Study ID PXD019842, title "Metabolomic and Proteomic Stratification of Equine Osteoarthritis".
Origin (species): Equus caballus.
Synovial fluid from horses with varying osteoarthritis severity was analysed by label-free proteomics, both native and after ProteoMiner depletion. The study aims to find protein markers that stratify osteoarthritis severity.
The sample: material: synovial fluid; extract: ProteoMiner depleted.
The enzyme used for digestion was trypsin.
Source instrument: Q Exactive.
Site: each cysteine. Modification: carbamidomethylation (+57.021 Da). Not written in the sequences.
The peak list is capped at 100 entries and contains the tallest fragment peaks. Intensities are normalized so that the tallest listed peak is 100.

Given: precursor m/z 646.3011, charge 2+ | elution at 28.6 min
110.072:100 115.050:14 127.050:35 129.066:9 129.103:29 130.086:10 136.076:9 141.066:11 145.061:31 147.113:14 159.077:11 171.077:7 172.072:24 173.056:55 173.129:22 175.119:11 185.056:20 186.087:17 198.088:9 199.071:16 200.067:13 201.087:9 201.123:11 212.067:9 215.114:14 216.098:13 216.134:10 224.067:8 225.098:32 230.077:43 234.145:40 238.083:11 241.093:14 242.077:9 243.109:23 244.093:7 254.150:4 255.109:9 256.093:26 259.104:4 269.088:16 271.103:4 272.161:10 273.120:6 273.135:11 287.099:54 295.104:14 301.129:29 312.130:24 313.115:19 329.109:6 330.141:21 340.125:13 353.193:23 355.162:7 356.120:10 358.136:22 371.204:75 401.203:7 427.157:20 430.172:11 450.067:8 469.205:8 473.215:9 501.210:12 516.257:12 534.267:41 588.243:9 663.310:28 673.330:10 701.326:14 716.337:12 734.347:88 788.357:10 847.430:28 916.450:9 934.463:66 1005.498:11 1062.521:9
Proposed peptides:
* DGGGASLAEYHSK [0.99]
Modifications: none
Molecular formula: C54H82N16O21
Calculated mass: 1290.5840 Da
Precursor error: +2.8 ppm
Explained intensity: 77%
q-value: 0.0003
Organism: Equus caballus
Neutral mass: 1290.588 Da
Residues whose order the peaks leave open: D1-G2
Explained peaks: 147.113 [y1] | 234.145 [y2] | 371.204 [y3] | 534.267 [y4] | 663.310 [y5] | 734.347 [y6] | 847.430 [y7] | 934.463 [y8] | 1005.498 [y9] | 1062.521 [y10] | 173.056 [b2] | 230.077 [b3] | 287.099 [b4] | 358.136 [b5] | 129.103 [y1-H2O] | 130.086 [y1-NH3] | 216.134 [y2-H2O] | 353.193 [y3-H2O] | 516.257 [y4-H2O] | 716.337 [y6-H2O] | 916.450 [y8-H2O] | 212.067 [b3-H2O] | 269.088 [b4-H2O] | 340.125 [b5-H2O] | 427.157 [b6-H2O] | 145.061 [a2] | 259.104 [a4] | 330.141 [a5] | 115.050 [int(GG)] | 129.066 [int(GA)] | 141.066 [int(AS-H2O)] | 159.077 [int(AS)] | 172.072 [int(GGG)] | 173.129 [int(SL-CO)] | 186.087 [int(GGA)] | 198.088 [int(GAS-H2O)] | 201.087 [int(AE)] | 201.123 [int(SL)] | 216.098 [int(GAS)] | 225.098 [int(HS)] | 243.109 [int(GGGA)] | 254.150 [int(ASL-H2O)] | 272.161 [int(ASL)] | 273.120 [int(GGAS)] | 273.135 [int(YH-CO)] | 301.129 [int(YH)] | 401.203 [int(SLAE)] | 430.172 [int(EYH)] | 501.210 [int(AEYH)] | 110.072 [imm H] | 136.076 [imm Y]